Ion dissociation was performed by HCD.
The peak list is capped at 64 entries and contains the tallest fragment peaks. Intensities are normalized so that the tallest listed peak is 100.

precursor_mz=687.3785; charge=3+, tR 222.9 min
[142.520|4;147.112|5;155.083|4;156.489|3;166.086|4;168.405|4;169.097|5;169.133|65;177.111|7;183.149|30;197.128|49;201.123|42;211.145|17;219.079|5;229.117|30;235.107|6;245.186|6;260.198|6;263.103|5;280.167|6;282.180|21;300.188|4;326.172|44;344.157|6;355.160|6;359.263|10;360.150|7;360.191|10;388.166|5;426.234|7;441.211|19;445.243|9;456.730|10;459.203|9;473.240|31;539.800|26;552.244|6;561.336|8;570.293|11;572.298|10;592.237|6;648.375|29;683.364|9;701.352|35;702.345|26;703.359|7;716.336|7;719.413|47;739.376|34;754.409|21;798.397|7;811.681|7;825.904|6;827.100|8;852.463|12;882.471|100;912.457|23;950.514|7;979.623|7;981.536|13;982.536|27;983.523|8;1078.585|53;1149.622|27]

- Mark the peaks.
  y1 147.112, int. AP 169.097, int. PV-CO 169.133, int. PI-CO 183.149, int. PV 197.128, a2 201.123, int. PI 211.145, int. SM 219.079, b2 229.117, int. YA 235.107, y2 260.198, int. DF 263.103, y5-H2O²⁺ 280.167, int. PIA 282.180, b3 326.172, y3 359.263, int. PVY 360.191, int. PIDF 473.240, y10²⁺ 539.800, int. PIDFP 570.293, y6 648.375, b6 701.352, y7 719.413, b7 798.397, y8 882.471, y9 981.536, b9 982.536, y10 1078.585, y11 1149.622

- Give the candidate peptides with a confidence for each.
  VEPIDFPIAPVYAASMVLK (near certain)

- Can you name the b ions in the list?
  b2, b3, b6, b7 and b9.